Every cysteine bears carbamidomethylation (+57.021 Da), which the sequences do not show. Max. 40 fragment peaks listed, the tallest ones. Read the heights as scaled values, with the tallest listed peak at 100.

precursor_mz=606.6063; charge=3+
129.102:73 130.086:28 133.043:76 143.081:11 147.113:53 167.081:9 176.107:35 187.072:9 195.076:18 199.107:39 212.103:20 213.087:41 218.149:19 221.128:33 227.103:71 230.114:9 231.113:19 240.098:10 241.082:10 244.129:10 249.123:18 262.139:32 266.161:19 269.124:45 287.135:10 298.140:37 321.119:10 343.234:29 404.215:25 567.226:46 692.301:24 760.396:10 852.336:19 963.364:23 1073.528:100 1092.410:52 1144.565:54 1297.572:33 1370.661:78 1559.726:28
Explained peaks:
y1 +K 147.113
y3 +PV 343.234
y6 +ECK 760.396
y9 +PTD 1073.528
y10 +A 1144.565
y12 +PE 1370.661
b2 +EG 187.072
y1-H2O 129.102
y1-NH3 130.086
int. PEA 298.140
imm. C(cam) 133.043
Best hit: EGTCPEAPTDECKPVK
Certainty: very likely, 90%
Lower-ranked matches: -
Modifications: only the fixed ones
Molecular formula: C74H120N20O29S2
Mass error: -0.0 ppm
Protein match: Serotransferrin (TF, P02787)
Taxon: Homo sapiens
Order taken from the database: E1-G2, T3-C4, P5-E6, P8-D10, E11-K13, P14-V15

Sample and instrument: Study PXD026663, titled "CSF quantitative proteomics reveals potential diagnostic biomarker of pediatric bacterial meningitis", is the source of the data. Biological source: Homo sapiens. Sample conditions: material: cerebrospinal fluid. The peptides come from proteins digested with trypsin. Measured on Q Exactive. The software merged each recognised isotope cluster into one peak at charge 1.